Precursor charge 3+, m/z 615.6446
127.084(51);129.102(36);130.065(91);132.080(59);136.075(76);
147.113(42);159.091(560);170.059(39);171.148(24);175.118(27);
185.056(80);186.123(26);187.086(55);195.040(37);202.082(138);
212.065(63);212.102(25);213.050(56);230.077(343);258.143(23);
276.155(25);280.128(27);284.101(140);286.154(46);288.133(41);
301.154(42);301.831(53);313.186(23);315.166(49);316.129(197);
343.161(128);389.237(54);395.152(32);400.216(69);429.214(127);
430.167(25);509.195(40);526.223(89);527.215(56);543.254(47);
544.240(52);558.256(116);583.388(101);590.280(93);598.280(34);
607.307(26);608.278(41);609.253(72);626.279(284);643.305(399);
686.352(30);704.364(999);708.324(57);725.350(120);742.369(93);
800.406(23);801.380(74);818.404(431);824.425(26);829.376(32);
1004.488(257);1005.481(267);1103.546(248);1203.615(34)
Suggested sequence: DNLSNVVVWNPW[+31.9898]IEK
Match probability: 90%
PTMs: dioxidation on W12 | Theoretical neutral mass: 1843.9105 Da | Explained intensity: 78% | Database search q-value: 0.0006 | Protein's organism: Sordaria macrospora | Residues whose order the peaks leave open: D1-N2, S4-N5
Annotation: 129.102 = y1-H2O, 147.113 = y1, 159.091 = immonium W, 202.082 = a2, 212.065 = b2-H2O, 212.102 = internal-NP, 213.050 = b2-NH3, 230.077 = b2, 258.143 = y2-H2O, 276.155 = y2, 286.154 = internal-VW, 288.133 = internal-PW[+31.9898]-CO, 313.186 = internal-NVV, 315.166 = a3, 316.129 = internal-PW[+31.9898], 343.161 = b3, 389.237 = y3, 400.216 = internal-SNVV, 429.214 = internal-PW[+31.9898]I, 526.223 = b5-H2O, 527.215 = b5-NH3, 543.254 = internal-NPW[+31.9898]I, 544.240 = b5, 558.256 = internal-PW[+31.9898]IE, 590.280 = y4-NH3, 607.307 = y4, 626.279 = b6-NH3, 643.305 = b6, 686.352 = y5-H2O, 704.364 = y5, 725.350 = b7-NH3, 742.369 = b7, 800.406 = y6-H2O, 801.380 = y6-NH3, 818.404 = y6, 824.425 = b8-NH3, 1004.488 = y7, 1103.546 = y8

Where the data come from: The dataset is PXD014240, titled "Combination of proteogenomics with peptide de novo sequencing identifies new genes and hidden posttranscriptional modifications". Sample: Sordaria macrospora. Proteolysis: trypsin.